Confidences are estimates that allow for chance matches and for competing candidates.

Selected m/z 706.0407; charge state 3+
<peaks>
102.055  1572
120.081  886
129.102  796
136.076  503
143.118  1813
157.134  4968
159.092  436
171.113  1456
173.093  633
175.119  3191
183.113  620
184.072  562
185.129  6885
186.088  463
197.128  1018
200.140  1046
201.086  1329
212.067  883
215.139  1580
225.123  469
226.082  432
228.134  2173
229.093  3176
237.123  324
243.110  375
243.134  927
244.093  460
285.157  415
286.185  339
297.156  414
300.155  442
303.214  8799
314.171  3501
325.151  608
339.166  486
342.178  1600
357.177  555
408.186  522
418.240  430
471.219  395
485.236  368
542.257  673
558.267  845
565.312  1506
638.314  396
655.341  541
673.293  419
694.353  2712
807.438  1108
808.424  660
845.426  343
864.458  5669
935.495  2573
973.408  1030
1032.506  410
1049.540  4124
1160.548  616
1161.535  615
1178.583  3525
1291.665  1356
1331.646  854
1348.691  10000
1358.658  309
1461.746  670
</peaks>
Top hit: IAEINNIGLENAGIEFDKR
Conf.: 0.99
Mods: none; Chemical formula: C92H150N26O31; Calculated monoisotopic mass: 2115.0960 Da; Precursor mass error: +2.0 ppm; Share of listed intensity explained: 87%; Cleavages seen: 16 of 18; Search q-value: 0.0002; Observed mass: 2115.100 Da
Assignments: 102.055 = E immonium | 120.081 = F immonium | 143.118 = int. IG-CO | 157.134 = a2 | 171.113 = int. IG | 173.093 = int. AE-CO | 175.119 = y1 | 185.129 = b2 | 186.088 = int. NA | 200.140 = int. IN-CO | 201.086 = int. AE | 215.139 = int. EI-CO | 225.123 = int. EI-H2O | 226.082 = int. EN-H2O | 228.134 = int. IN | 229.093 = int. NN | 243.110 = int. NAG | 243.134 = int. EI | 244.093 = int. EN | 285.157 = int. NIG | 286.185 = y2-NH3 | 300.155 = int. GLE | 303.214 = y2 | 314.171 = b3 | 339.166 = y5-NH3++ | 342.178 = int. INN | 357.177 = int. EIN | 418.240 = y3 | 471.219 = int. EINN | 565.312 = y4 | 638.314 = b6-NH3 | 655.341 = b6 | 694.353 = y5 | 807.438 = y6 | 808.424 = b8-NH3 | 845.426 = y15++ | 864.458 = y7 | 935.495 = y8 | 1032.506 = y9-NH3 | 1049.540 = y9 | 1178.583 = y10 | 1291.665 = y11 | 1348.691 = y12

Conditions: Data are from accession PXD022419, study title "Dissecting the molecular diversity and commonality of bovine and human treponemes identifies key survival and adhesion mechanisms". Sample details: organism: Treponema pedis; material: cell pellet. Peptides were produced with trypsin as the protease. Source instrument: Q Exactive.